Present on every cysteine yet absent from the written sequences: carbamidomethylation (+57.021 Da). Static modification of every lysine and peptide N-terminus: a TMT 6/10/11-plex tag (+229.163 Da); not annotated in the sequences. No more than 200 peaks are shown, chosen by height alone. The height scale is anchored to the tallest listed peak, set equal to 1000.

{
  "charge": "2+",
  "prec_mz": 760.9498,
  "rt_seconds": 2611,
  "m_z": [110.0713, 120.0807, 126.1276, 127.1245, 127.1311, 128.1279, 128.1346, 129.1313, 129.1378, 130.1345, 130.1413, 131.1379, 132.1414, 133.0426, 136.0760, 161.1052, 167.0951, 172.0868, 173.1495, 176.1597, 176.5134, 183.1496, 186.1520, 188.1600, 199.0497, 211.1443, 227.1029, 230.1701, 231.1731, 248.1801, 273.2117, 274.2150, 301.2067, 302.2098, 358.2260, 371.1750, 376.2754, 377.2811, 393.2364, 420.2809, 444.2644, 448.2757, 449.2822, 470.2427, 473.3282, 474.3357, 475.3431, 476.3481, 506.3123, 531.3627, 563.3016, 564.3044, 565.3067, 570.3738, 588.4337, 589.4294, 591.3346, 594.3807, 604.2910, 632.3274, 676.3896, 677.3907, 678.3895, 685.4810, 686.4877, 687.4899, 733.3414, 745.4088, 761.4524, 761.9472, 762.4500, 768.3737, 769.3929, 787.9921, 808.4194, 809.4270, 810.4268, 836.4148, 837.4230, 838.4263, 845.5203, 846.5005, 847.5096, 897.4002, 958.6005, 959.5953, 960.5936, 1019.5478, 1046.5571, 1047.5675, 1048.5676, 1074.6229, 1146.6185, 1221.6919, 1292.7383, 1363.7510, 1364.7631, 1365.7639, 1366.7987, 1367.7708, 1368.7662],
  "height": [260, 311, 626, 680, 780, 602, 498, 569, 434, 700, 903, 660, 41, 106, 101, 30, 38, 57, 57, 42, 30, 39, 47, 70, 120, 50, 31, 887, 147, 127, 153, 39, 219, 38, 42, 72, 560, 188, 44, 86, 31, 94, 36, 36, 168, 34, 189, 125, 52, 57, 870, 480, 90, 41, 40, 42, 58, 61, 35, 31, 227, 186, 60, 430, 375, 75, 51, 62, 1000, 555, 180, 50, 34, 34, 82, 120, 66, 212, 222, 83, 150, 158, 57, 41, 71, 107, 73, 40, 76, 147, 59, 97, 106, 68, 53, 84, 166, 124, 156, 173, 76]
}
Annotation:
120.0807	immonium F
126.1276	reporter ion
127.1245	reporter ion
127.1311	reporter ion
128.1279	reporter ion
128.1346	reporter ion
129.1313	reporter ion
129.1378	reporter ion
130.1345	reporter ion
130.1413	reporter ion
131.1379	reporter ion
132.1414	reporter ion+i
133.0426	immonium C(cam)
183.1496	int. PL-CO
211.1443	int. PL
230.1701	tag ion
231.1731	tag ion+i
273.2117	a1
274.2150	a1+i
301.2067	b1
302.2098	b1+i
371.1750	int. ICP
376.2754	y1
377.2811	y1+i
420.2809	a2
448.2757	b2
449.2822	b2+i
470.2427	int. CPLV
475.3431	y2
476.3481	y2+i
563.3016	b3
564.3044	b3+i
565.3067	b3+2i
588.4337	y3
676.3896	b4
677.3907	b4+i
678.3895	b4+2i
685.4810	y4
686.4877	y4+i
687.4899	y4+2i
808.4194	a5
836.4148	b5
837.4230	b5+i
838.4263	b5+2i
845.5203	y5
958.6005	y6
1046.5571	b7
Sequences that fit:
  AFDICPLVK (99%)
Theoretical neutral mass: 1519.8838 Da | Share of listed intensity explained: 71% | Protein: Complement C5 (C5, P01031) | Order not fixed by the main ion series: none

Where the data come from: The biological source of the sample is Homo sapiens. Proteins were cut into peptides with trypsin. Run on Orbitrap Exploris 480, fragmented with HCD.